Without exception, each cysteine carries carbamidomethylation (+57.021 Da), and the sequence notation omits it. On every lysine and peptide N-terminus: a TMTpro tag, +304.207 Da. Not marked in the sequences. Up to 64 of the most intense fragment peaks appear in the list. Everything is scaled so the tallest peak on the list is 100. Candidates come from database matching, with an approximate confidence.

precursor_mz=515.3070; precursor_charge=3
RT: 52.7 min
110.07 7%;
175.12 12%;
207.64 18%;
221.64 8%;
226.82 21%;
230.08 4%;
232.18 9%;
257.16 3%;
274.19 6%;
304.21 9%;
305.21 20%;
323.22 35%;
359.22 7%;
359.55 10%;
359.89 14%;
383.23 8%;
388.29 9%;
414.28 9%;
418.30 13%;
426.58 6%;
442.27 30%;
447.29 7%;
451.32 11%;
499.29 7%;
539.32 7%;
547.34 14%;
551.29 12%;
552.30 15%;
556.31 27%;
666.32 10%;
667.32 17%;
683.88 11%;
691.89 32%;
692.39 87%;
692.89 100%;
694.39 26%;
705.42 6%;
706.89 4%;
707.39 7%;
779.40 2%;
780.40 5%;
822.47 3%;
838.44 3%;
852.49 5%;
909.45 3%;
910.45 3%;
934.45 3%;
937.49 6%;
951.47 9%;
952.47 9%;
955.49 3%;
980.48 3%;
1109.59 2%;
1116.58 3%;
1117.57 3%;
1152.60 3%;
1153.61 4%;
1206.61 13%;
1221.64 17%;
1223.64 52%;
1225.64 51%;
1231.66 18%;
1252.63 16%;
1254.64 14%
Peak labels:
451.32  y1
304.21  y2^2
499.29  y5^2
418.30  b1
547.34  b2
822.47  b4
937.49  b5
705.42  y3-NH3
852.49  y4-NH3
1109.59  y6-NH3
305.21  tag ion
Plausible peptides:
1. IEQFDRK - fairly high, 90%
Modified residues: only the fixed ones
Formula: C57[13C]14H116N14[15N]4O19
Calculated monoisotopic mass: 1542.9015 Da
Precursor mass error: -1.5 ppm
Matched intensity: 11%
Bond coverage: 5 of 6
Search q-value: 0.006
Residues the ladder does not order: Q3-F4

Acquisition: Proteolysis: trypsin. Measured on Orbitrap Fusion Lumos.